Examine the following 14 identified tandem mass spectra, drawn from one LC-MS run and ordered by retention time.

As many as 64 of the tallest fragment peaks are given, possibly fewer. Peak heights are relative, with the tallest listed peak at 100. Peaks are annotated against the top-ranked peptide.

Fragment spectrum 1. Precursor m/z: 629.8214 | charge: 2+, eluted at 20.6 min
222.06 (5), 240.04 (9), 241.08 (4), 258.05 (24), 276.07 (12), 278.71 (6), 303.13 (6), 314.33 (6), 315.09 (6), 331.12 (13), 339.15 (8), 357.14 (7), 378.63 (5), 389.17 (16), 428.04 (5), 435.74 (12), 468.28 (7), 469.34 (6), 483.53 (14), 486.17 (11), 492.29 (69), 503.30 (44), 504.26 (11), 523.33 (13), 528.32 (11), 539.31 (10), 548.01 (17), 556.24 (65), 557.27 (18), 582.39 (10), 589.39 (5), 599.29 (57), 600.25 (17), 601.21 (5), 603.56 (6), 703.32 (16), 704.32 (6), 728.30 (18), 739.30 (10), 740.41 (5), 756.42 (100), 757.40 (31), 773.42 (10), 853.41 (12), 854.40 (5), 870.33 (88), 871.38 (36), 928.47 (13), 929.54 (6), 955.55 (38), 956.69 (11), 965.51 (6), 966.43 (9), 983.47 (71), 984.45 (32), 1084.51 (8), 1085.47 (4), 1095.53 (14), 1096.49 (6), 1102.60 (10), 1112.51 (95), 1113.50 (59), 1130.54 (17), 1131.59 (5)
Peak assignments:
y2 276.07
y3 389.17
y4 503.30
y6 703.32
y8 928.47
y10 1102.60
b3 331.12
b5 556.24
b5++ 278.71
b7 756.42
b7++ 378.63
b8 870.33
b8++ 435.74
b9 983.47
b9++ 492.29
b10 1112.51
y2-H2O 258.05
y4-NH3 486.17
b5-NH3 539.31
b7-NH3 739.30
b8-NH3 853.41
b9-H2O 965.51
b9-NH3 966.43
b10-NH3 1095.53
a3 303.13
a5 528.32
y10-H2O or a10 1084.51
y4 isotope 504.26
b5 isotope 557.27
y6 isotope 704.32
b7-NH3 isotope 740.41
b7 isotope 757.40
b8-NH3 isotope 854.40
b8 isotope 871.38
y8 isotope 929.54
b9 isotope 984.45
b10-NH3 isotope 1096.49
b10 isotope 1113.50
First choice: RSSPQAENLEK
Reliability: very high
Not ruled out: none
Calculated monoisotopic mass: 1257.6313 Da
Precursor error: -2.4 ppm
Bonds covered: 7 of 10
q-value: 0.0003
Organism: Mesomycoplasma hyopneumoniae

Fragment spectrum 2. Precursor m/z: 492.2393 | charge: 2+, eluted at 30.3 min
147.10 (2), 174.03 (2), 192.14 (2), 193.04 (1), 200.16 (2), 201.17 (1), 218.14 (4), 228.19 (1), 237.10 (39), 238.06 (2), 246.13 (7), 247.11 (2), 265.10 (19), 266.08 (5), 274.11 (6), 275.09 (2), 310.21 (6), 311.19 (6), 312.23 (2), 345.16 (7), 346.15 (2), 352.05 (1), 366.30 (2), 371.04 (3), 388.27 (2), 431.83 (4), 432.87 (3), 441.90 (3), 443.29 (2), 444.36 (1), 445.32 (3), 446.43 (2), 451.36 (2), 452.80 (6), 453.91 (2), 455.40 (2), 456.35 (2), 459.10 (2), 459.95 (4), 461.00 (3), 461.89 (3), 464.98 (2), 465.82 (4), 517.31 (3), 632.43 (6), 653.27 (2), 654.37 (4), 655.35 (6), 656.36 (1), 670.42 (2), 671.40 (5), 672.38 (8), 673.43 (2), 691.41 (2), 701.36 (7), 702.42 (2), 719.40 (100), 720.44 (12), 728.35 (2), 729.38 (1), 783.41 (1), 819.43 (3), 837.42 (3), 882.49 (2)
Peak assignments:
y1 147.10
y3 388.27
y4 517.31
y5 632.43
y6 719.40
y7 882.49
b2 265.10
b7 837.42
y6-H2O 701.36
b6-H2O 691.41
b7-H2O 819.43
a2 237.10
y6 isotope 720.44
First choice: TYSDEIQK
Reliability: very high
Not ruled out: none
Calculated monoisotopic mass: 982.4607 Da
Precursor error: +3.4 ppm
Bonds covered: 6 of 7
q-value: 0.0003
Organism: Mesomycoplasma hyopneumoniae

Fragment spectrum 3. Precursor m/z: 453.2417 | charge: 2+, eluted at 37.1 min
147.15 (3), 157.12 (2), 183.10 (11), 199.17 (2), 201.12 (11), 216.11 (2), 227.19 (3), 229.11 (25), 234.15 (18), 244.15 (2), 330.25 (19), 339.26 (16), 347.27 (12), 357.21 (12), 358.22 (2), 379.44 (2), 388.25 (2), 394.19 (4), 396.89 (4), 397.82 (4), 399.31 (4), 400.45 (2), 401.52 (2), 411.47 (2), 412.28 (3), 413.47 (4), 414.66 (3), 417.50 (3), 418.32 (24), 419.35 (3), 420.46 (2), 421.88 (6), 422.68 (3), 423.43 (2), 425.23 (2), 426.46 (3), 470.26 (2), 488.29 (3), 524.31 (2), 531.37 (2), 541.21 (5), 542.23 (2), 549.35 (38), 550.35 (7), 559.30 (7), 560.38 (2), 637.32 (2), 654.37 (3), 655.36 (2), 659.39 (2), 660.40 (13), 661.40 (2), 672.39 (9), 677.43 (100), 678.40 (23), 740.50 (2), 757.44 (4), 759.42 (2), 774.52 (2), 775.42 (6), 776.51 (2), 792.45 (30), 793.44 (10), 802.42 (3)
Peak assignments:
y1 147.15
y2 234.15
y3 347.27
y4 418.32
y5 549.35
y6 677.43
y7 792.45
y7++ 396.89
b2 229.11
b3 357.21
b4 488.29
b5 559.30
b6 672.39
b7 759.42
y2-H2O 216.11
y6-H2O 659.39
y6-NH3 660.40
y7-NH3 775.42
b3-H2O 339.26
b4-H2O 470.26
b5-H2O 541.21
b6-H2O 654.37
a2 201.12
y3-NH3 or y6-H2O++ 330.25
b3 isotope 358.22
y4 isotope 419.35
y5 isotope 550.35
b5 isotope 560.38
y6-NH3 isotope 661.40
y6 isotope 678.40
y7-NH3 isotope 776.51
y7 isotope 793.44
First choice: LDQMAISK
Reliability: very high
Not ruled out: none
Calculated monoisotopic mass: 904.4688 Da
Precursor error: +0.0 ppm
Bonds covered: 7 of 7
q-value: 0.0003
Organism: Mesomycoplasma hyopneumoniae

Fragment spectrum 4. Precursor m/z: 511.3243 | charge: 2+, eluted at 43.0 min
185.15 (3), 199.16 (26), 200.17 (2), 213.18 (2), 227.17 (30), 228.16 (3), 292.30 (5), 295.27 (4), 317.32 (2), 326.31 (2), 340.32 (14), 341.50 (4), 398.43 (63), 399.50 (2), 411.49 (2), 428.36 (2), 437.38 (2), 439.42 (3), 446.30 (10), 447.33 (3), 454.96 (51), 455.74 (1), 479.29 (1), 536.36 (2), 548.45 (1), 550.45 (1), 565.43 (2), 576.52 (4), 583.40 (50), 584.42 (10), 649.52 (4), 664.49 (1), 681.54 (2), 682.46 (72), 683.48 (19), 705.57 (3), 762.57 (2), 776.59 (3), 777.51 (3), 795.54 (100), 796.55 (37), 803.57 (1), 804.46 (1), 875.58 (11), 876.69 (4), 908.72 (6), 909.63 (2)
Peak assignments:
y3 317.32
y4 446.30
y5 583.40
y5++ 292.30
y6 682.46
y7 795.54
y7++ 398.43
y8 908.72
y8++ 454.96
b2 227.17
b3 340.32
b4 439.42
b5 576.52
b6 705.57
b7 776.59
b8 875.58
y4-H2O 428.36
y5-H2O 565.43
y6-H2O 664.49
a2 199.16
a4 411.49
y4 isotope 447.33
y5 isotope 584.42
y6 isotope 683.48
y7 isotope 796.55
b8 isotope 876.69
y8 isotope 909.63
First choice: ILIVHEAVK
Reliability: very high
Not ruled out: none
Calculated monoisotopic mass: 1020.6332 Da
Precursor error: +0.9 ppm
Bonds covered: 8 of 8
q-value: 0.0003
Organism: Mesomycoplasma hyopneumoniae

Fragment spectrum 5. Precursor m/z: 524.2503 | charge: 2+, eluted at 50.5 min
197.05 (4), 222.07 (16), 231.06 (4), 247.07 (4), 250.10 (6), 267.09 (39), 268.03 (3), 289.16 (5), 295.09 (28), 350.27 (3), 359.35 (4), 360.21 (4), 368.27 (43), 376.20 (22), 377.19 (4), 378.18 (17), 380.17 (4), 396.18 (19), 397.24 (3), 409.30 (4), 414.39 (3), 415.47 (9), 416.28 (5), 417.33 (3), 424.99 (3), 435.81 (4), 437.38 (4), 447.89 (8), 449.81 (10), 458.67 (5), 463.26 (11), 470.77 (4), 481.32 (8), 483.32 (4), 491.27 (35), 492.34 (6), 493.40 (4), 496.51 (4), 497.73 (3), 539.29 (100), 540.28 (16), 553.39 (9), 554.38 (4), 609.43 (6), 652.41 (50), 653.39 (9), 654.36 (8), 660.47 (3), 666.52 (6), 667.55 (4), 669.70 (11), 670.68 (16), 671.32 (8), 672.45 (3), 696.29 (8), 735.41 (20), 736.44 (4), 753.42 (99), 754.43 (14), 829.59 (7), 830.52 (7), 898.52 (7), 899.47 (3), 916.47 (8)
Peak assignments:
y2 289.16
y3 376.20
y4 539.29
y5 652.41
y6 753.42
y7 916.47
b2 295.09
b3 396.18
y6-H2O 735.41
y7-H2O 898.52
y7-H2O++ 449.81
b3-H2O 378.18
b4-H2O 491.27
a2 267.09
a3 368.27
b3 isotope 397.24
b4-H2O isotope 492.34
y4 isotope 540.28
y5 isotope 653.39
y6 isotope 754.43
First choice: MYTIYSNR
Reliability: very high
Not ruled out: none
Calculated monoisotopic mass: 1046.4855 Da
Precursor error: +0.5 ppm
Bonds covered: 6 of 7
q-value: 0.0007
Organism: Mesomycoplasma hyopneumoniae

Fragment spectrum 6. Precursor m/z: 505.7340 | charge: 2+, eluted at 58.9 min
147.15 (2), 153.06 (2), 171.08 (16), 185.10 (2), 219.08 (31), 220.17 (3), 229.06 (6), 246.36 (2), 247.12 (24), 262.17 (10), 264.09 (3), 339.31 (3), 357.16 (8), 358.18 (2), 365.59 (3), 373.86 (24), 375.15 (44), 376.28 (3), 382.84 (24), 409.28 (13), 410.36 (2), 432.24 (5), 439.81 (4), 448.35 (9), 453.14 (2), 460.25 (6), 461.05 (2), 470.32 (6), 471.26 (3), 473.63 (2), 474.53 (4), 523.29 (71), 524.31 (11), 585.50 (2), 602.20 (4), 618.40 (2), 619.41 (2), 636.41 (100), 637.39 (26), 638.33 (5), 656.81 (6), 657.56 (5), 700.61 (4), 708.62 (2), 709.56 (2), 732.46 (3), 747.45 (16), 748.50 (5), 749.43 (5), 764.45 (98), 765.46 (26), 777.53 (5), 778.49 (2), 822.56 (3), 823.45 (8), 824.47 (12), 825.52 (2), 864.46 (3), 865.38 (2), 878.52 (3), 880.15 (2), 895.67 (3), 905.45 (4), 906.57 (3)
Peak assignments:
y1 147.15
y2 262.17
y3 409.28
y4 523.29
y5 636.41
y6 764.45
y6++ 382.84
y7++ 448.35
b2 247.12
b3 375.15
b5 602.20
b6 749.43
b7 864.46
y5-H2O 618.40
y5-NH3 619.41
y6-NH3 747.45
y6-H2O++ 373.86
y7-NH3 878.52
b2-H2O 229.06
b3-H2O 357.16
b4-H2O 470.32
a2 219.08
a4 460.25
b3 isotope 376.28
y3 isotope 410.36
y4 isotope 524.31
y5 isotope 637.39
y6-NH3 isotope 748.50
y6 isotope 765.46
b7 isotope 865.38
First choice: DMQINFDK
Reliability: very high
Not ruled out: none
Calculated monoisotopic mass: 1009.4539 Da
Precursor error: -0.4 ppm
Bonds covered: 7 of 7
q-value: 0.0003
Organism: Mesomycoplasma hyopneumoniae

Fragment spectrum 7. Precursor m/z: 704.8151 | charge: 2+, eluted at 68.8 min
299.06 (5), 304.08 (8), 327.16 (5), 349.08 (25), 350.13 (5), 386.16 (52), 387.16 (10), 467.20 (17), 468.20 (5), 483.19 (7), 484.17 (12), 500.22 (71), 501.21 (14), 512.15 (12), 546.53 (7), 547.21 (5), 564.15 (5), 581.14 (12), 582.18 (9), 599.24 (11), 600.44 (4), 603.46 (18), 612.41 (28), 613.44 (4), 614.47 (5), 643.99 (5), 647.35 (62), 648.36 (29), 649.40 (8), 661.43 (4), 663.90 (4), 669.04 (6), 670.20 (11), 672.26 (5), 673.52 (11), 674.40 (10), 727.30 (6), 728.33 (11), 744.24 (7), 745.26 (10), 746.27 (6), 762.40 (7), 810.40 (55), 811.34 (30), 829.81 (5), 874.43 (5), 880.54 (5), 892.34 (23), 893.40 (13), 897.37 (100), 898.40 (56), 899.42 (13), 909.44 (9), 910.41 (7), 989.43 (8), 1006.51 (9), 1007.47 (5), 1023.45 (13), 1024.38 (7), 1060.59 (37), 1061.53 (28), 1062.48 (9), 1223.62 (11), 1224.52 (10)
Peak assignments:
y3 386.16
y4 500.22
y5 647.35
y6 810.40
y7 897.37
y8 1060.59
y9 1223.62
y9++ 612.41
b3 349.08
b4 512.15
b5 599.24
b6 762.40
b7 909.44
b8 1023.45
y4-NH3 483.19
b5-H2O 581.14
b6-H2O 744.24
b6-NH3 745.26
b7-NH3 892.34
a4 484.17
b3 isotope 350.13
y3 isotope 387.16
y4 isotope 501.21
y5 isotope 648.36
b6-NH3 isotope 746.27
y6 isotope 811.34
b7-NH3 isotope 893.40
y7 isotope 898.40
b8 isotope 1024.38
y8 isotope 1061.53
y9 isotope 1224.52
First choice: ANYYSYFNPNR
Reliability: very high
Not ruled out: none
Calculated monoisotopic mass: 1407.6208 Da
Precursor error: -3.6 ppm
Bonds covered: 7 of 10
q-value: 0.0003
Organism: Mesomycoplasma hyopneumoniae

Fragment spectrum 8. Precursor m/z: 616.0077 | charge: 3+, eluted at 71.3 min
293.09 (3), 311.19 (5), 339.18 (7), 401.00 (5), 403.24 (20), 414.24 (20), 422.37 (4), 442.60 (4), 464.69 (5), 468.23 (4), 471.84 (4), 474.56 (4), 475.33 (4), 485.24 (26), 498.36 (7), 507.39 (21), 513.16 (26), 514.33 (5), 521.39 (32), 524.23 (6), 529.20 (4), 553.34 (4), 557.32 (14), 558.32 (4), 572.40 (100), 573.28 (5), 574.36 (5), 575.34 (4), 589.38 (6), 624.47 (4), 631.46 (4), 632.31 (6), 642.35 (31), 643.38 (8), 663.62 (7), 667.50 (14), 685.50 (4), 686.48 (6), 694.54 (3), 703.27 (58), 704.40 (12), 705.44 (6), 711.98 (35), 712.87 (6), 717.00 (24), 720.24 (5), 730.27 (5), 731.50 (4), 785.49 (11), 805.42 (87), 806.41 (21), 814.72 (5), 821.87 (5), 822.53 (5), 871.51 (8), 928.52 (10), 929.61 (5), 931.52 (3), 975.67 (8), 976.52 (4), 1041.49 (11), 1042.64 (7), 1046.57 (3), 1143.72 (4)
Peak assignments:
y4 414.24
y5 513.16
y6 642.35
y7 805.42
y7++ 403.24
y9 975.67
y10 1046.57
y11 1143.72
y11++ 572.40
b4 475.33
b6 703.27
b8 871.51
b9 928.52
b9++ 464.69
b10 1041.49
b10++ 521.39
b12++ 667.50
b13++ 717.00
b15++ 821.87
y5 isotope 514.33
y6 isotope 643.38
b6 isotope 704.40
y7 isotope 806.41
b9 isotope 929.61
y9 isotope 976.52
b10 isotope 1042.64
First choice: AFKQEVPAGIYEVPIGK
Reliability: very high
Not ruled out: none
Calculated monoisotopic mass: 1845.0036 Da
Precursor error: -1.3 ppm
Bonds covered: 10 of 16
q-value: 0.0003
Organism: Mesomycoplasma hyopneumoniae

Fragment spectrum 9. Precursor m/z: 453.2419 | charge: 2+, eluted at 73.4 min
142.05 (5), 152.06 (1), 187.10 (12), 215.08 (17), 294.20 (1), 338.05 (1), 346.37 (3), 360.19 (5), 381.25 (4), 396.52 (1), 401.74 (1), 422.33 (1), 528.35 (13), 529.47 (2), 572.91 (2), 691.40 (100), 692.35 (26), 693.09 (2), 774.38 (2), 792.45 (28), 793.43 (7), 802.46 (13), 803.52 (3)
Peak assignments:
y2 294.20
y3 381.25
y4 528.35
y5 691.40
y5++ 346.37
y6 792.45
b2 215.08
y6-H2O 774.38
b3-H2O 360.19
a2 187.10
y4 isotope 529.47
y5 isotope 692.35
y6 isotope 793.43
First choice: ITYFSFK
Reliability: very high
Not ruled out: none
Calculated monoisotopic mass: 904.4695 Da
Precursor error: -0.2 ppm
Bonds covered: 5 of 6
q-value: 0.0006
Organism: Mesomycoplasma hyopneumoniae

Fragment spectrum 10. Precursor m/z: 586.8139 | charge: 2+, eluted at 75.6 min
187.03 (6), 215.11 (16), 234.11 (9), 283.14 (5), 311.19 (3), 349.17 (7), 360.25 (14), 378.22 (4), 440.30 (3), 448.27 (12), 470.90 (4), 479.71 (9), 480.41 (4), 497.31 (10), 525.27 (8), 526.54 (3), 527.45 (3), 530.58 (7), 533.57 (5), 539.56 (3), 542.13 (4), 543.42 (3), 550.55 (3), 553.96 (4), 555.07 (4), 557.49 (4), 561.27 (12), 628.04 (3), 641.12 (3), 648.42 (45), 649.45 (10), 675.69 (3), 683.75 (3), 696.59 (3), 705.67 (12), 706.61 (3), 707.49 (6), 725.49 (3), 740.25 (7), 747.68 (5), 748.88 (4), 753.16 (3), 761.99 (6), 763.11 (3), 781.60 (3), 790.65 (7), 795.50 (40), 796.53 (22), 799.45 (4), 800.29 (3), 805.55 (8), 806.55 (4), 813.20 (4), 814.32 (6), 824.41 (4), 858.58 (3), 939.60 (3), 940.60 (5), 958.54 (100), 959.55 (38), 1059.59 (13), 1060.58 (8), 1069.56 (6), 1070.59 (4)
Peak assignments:
y2 234.11
y3 349.17
y4 448.27
y5 561.27
y6 648.42
y7 795.50
y8 958.54
y8++ 479.71
y9 1059.59
b2 215.11
b3 378.22
b4 525.27
b6 725.49
b7 824.41
b8 939.60
y5-H2O 543.42
b3-H2O 360.25
b6-H2O 707.49
a4 497.31
y6 isotope 649.45
y7 isotope 796.53
y8 isotope 959.55
y9 isotope 1060.58
First choice: ITYFSIVDSK
Reliability: very high
Not ruled out: none
Calculated monoisotopic mass: 1171.6125 Da
Precursor error: +0.6 ppm
Bonds covered: 8 of 9
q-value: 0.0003
Organism: Mesomycoplasma hyopneumoniae

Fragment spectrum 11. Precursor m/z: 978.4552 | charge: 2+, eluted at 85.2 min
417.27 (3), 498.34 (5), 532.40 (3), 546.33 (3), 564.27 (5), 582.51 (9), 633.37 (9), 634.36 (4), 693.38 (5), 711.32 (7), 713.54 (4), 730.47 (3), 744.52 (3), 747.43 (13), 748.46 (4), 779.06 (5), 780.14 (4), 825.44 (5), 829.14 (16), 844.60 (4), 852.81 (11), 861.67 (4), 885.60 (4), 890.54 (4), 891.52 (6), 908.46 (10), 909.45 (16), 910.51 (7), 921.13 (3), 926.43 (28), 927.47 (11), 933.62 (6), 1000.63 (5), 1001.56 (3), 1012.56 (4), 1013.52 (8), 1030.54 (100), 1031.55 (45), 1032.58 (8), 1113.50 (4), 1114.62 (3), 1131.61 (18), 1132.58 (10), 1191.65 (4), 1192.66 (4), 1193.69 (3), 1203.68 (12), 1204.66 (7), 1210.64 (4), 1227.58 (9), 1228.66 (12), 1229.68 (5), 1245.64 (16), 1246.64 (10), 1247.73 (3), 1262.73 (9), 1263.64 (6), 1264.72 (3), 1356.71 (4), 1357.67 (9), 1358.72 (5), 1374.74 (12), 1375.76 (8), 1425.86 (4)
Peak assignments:
y4 532.40
y5 633.37
y6 747.43
y7 933.62
y8 1030.54
y9 1131.61
y10 1245.64
y11 1374.74
y12++ 744.52
b5 582.51
b6 711.32
b7 825.44
b8 926.43
y6-NH3 730.47
y8-H2O 1012.56
y8-NH3 1013.52
y9-H2O 1113.50
y10-H2O 1227.58
y10-NH3 1228.66
y11-H2O 1356.71
y11-NH3 1357.67
b5-H2O 564.27
b6-H2O 693.38
b8-H2O 908.46
b8-NH3 909.45
b10-H2O 1191.65
b10-NH3 1192.66
y5 isotope 634.36
y6 isotope 748.46
b8-NH3 isotope 910.51
b8 isotope 927.47
y8 isotope 1031.55
y9 isotope 1132.58
b10-NH3 isotope 1193.69
y10-NH3 isotope 1229.68
y10 isotope 1246.64
y11-NH3 isotope 1358.72
y11 isotope 1375.76
First choice: AYFSLENTPWNTQEQK
Reliability: high
Not ruled out: none
Calculated monoisotopic mass: 1954.9061 Da
Precursor error: -5.2 ppm
Bonds covered: 9 of 15
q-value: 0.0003
Organism: Mesomycoplasma hyopneumoniae

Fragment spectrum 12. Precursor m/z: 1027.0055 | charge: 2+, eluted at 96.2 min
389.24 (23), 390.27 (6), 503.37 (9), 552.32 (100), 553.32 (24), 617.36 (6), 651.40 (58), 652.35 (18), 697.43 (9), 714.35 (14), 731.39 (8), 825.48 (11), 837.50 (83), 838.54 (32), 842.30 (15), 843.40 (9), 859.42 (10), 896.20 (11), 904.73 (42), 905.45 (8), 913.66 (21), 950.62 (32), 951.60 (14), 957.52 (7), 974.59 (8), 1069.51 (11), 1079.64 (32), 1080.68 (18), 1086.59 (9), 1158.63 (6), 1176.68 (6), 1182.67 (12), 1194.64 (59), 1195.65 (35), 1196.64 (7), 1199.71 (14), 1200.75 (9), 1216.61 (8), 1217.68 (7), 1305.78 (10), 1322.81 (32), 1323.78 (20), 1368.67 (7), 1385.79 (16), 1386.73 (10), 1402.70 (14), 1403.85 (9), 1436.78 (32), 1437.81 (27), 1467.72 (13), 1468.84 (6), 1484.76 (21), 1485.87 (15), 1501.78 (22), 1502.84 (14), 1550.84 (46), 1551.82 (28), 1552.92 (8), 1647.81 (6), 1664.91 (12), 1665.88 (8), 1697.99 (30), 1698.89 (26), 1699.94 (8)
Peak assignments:
y3 389.24
y4 552.32
y5 651.40
y6 837.50
y7 950.62
y8 1079.64
y9 1194.64
y10 1322.81
y11 1436.78
y12 1550.84
y13 1697.99
y14++ 913.66
b4 503.37
b5 617.36
b6 731.39
b7 859.42
b8 974.59
b10 1216.61
b11 1402.70
b12 1501.78
b13 1664.91
y9-H2O 1176.68
y10-NH3 1305.78
y14-H2O++ 904.73
b6-NH3 714.35
b7-NH3 842.30
b8-NH3 957.52
b9-NH3 1086.59
b12-NH3 1484.76
b13-NH3 1647.81
y3 isotope 390.27
y4 isotope 553.32
y5 isotope 652.35
y6 isotope 838.54
b7-NH3 isotope 843.40
y7 isotope 951.60
y8 isotope 1080.68
y9 isotope 1195.65
b10 isotope 1217.68
y10 isotope 1323.78
b11 isotope 1403.85
y11 isotope 1437.81
b12-NH3 isotope 1485.87
b12 isotope 1502.84
y12 isotope 1551.82
b13 isotope 1665.88
y13 isotope 1698.89
First choice: LNQFNNQDELWVYLEK
Reliability: very high
Not ruled out: none
Calculated monoisotopic mass: 2051.9953 Da
Precursor error: +0.6 ppm
Bonds covered: 12 of 15
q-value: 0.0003
Organism: Mesomycoplasma hyopneumoniae

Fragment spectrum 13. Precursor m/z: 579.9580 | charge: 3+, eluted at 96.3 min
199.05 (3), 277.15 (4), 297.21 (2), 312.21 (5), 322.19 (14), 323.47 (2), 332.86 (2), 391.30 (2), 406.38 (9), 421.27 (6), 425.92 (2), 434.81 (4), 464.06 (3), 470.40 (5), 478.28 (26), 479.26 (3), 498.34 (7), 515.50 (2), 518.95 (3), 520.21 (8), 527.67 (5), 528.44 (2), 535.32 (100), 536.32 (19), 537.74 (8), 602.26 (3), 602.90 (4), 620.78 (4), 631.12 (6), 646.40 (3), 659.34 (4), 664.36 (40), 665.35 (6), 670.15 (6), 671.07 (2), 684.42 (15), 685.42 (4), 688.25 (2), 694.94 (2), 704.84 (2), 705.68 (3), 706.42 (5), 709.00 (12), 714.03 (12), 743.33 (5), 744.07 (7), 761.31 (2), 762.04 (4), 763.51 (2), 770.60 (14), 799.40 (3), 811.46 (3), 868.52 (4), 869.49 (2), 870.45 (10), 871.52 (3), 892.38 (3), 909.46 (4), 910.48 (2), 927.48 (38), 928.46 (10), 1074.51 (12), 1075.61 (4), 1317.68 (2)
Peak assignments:
y2 322.19
y3 421.27
y4 478.28
y5 535.32
y6 664.36
y7 811.46
y7++ 406.38
y8 868.52
y8++ 434.81
y12++ 620.78
y13++ 714.03
y14++ 770.60
b2 199.05
b3 312.21
b4 498.34
b6 684.42
b7 799.40
b8 870.45
b9 927.48
b10 1074.51
b10++ 537.74
b11++ 602.26
b13 1317.68
b13++ 659.34
b14++ 709.00
y6-H2O 646.40
b9-H2O 909.46
y4 isotope 479.26
y5 isotope 536.32
y6 isotope 665.35
b6 isotope 685.42
y8 isotope 869.49
b8 isotope 871.52
b9-H2O isotope 910.48
b9 isotope 928.46
b10 isotope 1075.61
First choice: VVLWGEDAGFEGGVFR
Reliability: very high
Not ruled out: none
Calculated monoisotopic mass: 1736.8522 Da
Precursor error: -0.0 ppm
Bonds covered: 12 of 15
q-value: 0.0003
Organism: Mesomycoplasma hyopneumoniae

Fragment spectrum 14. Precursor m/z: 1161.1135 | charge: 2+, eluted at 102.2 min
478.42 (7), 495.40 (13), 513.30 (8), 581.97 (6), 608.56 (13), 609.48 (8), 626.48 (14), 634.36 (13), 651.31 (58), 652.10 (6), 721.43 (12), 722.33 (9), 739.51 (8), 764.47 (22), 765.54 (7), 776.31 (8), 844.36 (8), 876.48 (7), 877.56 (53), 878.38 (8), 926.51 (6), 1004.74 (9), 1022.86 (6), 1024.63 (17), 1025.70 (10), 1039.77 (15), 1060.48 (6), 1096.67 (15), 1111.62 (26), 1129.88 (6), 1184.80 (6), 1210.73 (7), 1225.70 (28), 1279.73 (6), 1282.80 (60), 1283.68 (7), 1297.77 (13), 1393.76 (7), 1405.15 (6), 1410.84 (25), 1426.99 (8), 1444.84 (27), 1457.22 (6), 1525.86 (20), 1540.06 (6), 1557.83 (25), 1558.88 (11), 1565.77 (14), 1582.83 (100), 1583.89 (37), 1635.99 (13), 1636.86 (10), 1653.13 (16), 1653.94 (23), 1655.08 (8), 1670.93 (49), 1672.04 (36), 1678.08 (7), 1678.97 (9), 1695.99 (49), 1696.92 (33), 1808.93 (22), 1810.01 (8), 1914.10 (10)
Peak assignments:
y5 651.31
y6 764.47
y7 877.56
y8 1024.63
y9 1111.62
y10 1225.70
y11 1282.80
y12 1410.84
y13 1525.86
y14 1582.83
y15 1695.99
y16 1808.93
b5 513.30
b6 626.48
b7 739.51
b10 1039.77
b11 1096.67
b12 1210.73
b13 1297.77
b14 1444.84
b15 1557.83
b16 1670.93
y5-NH3 634.36
y12-NH3 1393.76
y14-NH3 1565.77
y15-NH3 1678.97
b5-H2O 495.40
b6-H2O 608.56
b7-H2O 721.43
b13-H2O 1279.73
b16-H2O 1653.13
b16-NH3 1653.94
y6 isotope 765.54
y7 isotope 878.38
y8 isotope 1025.70
y11 isotope 1283.68
b15 isotope 1558.88
y14 isotope 1583.89
b16-NH3 isotope 1655.08
b16 isotope 1672.04
y15 isotope 1696.92
y16 isotope 1810.01
First choice: TANLLILGDQGNSFLINQDFK
Reliability: very high
Not ruled out: none
Calculated monoisotopic mass: 2320.2063 Da
Precursor error: +2.6 ppm
Bonds covered: 12 of 20
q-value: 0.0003

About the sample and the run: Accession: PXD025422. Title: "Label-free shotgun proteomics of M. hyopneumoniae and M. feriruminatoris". Species listed for the study: Mesomycoplasma hyopneumoniae 232 and Mycoplasma feriruminatoris. Experimental condition: strain: 232; material: cells; medium: Hayflick medium without glucose with 0.5% sodium pyruvate; time: 48 h growth. The protein sample was treated with trypsin for digestion. Fragment spectra were generated by CID and measured on LTQ Orbitrap Velos. Fragment tolerance: 0.5 m/z.